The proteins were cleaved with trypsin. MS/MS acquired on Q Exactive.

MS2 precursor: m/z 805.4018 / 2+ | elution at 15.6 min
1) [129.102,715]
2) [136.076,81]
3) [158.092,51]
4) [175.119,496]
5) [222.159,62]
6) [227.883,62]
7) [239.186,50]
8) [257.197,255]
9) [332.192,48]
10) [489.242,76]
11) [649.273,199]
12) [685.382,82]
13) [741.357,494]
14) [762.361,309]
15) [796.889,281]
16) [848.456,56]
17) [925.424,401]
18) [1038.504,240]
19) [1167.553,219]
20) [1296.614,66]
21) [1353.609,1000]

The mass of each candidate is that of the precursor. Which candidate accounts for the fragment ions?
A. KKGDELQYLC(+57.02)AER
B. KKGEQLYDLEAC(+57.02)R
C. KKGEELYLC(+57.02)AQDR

Selected: C, KKGEELYLC(+57.02)AQDR.

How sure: 99%
Labelled peaks:
- Y immonium, 136.076
- y1-NH3, 158.092
- y1, 175.119
- b2-H2O, 239.186
- b2, 257.197
- y4, 489.242
- y5, 649.273
- b6, 685.382
- y12++, 741.357
- y6, 762.361
- p-NH3++, 796.889
- b7, 848.456
- y7, 925.424
- y8, 1038.504
- y9, 1167.553
- y11, 1353.609